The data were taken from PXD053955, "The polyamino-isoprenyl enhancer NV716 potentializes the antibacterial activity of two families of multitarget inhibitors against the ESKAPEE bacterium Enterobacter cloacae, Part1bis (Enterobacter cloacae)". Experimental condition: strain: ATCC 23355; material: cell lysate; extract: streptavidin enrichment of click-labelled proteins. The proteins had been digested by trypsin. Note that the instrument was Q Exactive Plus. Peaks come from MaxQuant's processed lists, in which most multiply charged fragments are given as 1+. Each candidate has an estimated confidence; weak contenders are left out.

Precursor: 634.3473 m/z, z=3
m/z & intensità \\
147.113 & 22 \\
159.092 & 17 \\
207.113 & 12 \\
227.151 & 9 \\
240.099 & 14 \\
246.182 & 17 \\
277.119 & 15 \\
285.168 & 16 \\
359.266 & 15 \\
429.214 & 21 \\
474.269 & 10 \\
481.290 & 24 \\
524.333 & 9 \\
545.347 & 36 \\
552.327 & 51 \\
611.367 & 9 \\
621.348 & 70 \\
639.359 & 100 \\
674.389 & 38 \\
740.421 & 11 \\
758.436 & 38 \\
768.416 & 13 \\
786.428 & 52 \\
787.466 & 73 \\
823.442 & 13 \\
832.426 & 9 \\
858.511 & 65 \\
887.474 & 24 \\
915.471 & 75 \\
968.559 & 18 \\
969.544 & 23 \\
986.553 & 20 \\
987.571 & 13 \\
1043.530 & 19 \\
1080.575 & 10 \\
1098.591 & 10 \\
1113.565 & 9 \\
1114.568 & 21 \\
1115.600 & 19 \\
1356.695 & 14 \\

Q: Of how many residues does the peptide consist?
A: A total of 16 residues.

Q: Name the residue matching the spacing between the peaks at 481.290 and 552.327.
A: The two peaks differ by 71.037; this matches alanine (A), residue mass 71.037.

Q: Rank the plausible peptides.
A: RQPVASFEQALEWLVK
ID confidence: very strong, 99%

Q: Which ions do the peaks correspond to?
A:
639.359  b6
915.471  b8
787.466  y6
621.348  b6-H2O
858.511  y7
786.428  b7
552.327  b5
674.389  y5
758.436  a7
545.347  y4
887.474  a8
481.290  b4
969.544  y8-NH3
147.113  y1
429.214  internal-LEW
1114.568  b10
1043.530  b9
968.559  y8-H2O
246.182  y2
159.092  immonium W
285.168  b2
277.119  internal-FE
359.266  y3
1356.695  b12
768.416  b7-H2O
1098.591  y9-NH3
524.333  a5
611.367  a6

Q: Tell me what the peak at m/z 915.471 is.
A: mz=915.471; ion=b8; description=the first 8 residues (RQPVASFE), charge 1+

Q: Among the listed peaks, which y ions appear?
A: y1, y2, y3, y4, y5, y6 and y7.

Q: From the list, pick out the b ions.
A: b2, b4, b5, b6, b7, b8, b9, b10 and b12.

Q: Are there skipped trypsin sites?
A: 1; cleavage was missed after R1.